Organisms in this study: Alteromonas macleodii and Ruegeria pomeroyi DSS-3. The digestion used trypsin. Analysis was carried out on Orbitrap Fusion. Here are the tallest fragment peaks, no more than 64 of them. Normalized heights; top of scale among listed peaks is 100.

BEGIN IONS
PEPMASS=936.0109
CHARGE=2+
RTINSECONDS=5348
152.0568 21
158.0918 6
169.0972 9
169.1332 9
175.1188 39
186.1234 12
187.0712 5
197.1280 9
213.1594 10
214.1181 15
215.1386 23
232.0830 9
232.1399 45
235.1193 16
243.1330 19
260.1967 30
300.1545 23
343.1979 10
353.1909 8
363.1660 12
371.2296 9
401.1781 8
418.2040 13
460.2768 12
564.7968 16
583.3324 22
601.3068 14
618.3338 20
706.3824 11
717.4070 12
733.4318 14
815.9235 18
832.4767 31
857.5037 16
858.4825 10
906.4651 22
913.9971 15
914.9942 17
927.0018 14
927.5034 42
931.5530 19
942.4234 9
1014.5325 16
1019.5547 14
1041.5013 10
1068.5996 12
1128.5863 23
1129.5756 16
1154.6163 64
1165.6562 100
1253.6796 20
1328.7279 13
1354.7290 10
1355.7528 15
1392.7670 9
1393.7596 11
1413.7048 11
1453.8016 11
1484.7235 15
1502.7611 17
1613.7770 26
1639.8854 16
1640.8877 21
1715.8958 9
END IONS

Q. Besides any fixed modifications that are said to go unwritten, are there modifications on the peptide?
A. No modification to report.

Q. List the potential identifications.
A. FTNVRVPAENILVGEGR
Certainty: very strong

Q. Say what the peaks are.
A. 175.1188 y1 +R; 232.1399 y2 +G; 418.2040 y4 +GE; 1154.6163 y11; 1253.6796 y12 +V; 363.1660 b3 +FTN; 618.3338 b5 +VR; 717.4070 b6 +V; 1014.5325 b9 +PAE; 1128.5863 b10 +N; 564.7968 b10^2; 1354.7290 b12 +IL; 1453.8016 b13 +V; 1639.8854 b15 +GE; 158.0918 y1-NH3; 401.1781 y4-NH3; 1392.7670 y13-NH3; 601.3068 b5-NH3; 927.0018 precursor-H2O^2; 927.5034 precursor-NH3^2; 1393.7596 y13-NH3 13C; 1640.8877 b15 13C
Probable second peptide in the scan: LEGASSYPHVTSALAELK (2+), giving 243.1330 b2; 260.1967 y2; 300.1545 b3; 460.2768 y4; 832.4767 y8; 1041.5013 b10; 1068.5996 y10; 1165.6562 y11; 1328.7279 y12; 1413.7048 b14; 1613.7770 b16